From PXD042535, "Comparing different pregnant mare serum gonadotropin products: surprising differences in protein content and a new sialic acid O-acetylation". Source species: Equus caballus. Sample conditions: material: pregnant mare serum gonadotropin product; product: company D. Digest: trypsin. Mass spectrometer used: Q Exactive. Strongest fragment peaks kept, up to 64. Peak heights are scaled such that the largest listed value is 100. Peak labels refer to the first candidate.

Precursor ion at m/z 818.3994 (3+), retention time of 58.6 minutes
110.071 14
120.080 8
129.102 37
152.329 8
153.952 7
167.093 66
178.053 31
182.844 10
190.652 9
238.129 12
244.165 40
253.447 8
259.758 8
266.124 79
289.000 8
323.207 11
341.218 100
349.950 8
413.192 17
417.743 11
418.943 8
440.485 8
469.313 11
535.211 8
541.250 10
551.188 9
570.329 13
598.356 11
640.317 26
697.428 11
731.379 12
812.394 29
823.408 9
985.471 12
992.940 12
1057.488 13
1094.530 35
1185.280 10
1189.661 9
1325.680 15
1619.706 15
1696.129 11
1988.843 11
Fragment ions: {"y2 +PK": 244.165, "y3 +P": 341.218, "y4 +K": 469.313, "y5 +E": 598.356, "y6 +V": 697.428, "y7^2+ +H": 417.743, "y12": 1325.680, "y22^2+": 1094.530, "b2 +H[Carbamidomethyl]A": 266.124, "b3 +F": 413.192, "b5 +AG": 541.250, "b6 +V": 640.317, "b17": 1619.706, "b20^2+ +HVE": 992.940, "y1-H2O": 129.102, "y3-H2O": 323.207, "a1": 167.093, "a2": 238.129, "parent-H2O^3+": 812.394, "imm H": 110.071, "imm F": 120.080}
Rank 1: H[Carbamidomethyl]AFAGVGSGESASGEAFHVEKPPK
Chance of being right: 55%
Other possibilities: [Carbamidomethyl]-HAFAGVGSGESASGEAFHVEKPPK (15%)
The site of the modification is ambiguous.